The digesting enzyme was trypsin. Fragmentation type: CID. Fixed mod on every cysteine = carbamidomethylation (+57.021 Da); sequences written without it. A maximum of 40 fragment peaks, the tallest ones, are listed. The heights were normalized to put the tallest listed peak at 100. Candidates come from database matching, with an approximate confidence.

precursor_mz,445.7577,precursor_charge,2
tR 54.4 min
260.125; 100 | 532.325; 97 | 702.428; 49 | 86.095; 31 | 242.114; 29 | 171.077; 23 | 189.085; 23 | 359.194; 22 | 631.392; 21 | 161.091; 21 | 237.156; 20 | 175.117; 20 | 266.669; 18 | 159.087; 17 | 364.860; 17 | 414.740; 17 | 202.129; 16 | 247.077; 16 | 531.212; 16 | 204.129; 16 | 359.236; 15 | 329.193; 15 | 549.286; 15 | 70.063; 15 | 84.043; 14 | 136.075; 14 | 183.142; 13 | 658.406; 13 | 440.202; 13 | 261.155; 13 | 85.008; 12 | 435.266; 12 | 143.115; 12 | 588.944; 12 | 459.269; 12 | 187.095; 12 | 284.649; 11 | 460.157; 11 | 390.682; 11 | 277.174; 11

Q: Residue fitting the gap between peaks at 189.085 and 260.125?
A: The residue mass of alanine (A) is 71.037, which matches the gap of 71.040.

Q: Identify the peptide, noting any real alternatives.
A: TSAVPLFR, almost certain

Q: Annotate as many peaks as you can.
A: 70.063 [imm(P)], 86.095 [imm(L/I)], 161.091 [a2+], 171.077 [b2-H2O+], 175.117 [y1+], 189.085 [b2+], 242.114 [b3-H2O+], 260.125 [b3+], 266.669 [y4++], 359.194 [b4+], 435.266 [y3+], 532.325 [y4+], 631.392 [y5+], 702.428 [y6+]

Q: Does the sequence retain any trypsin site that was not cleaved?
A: Count: 0.

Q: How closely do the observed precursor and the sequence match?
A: Referenced to the computed m/z of 445.7584, the error is -1.5 ppm.

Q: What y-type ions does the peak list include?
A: y1, y3, y4, y5 and y6.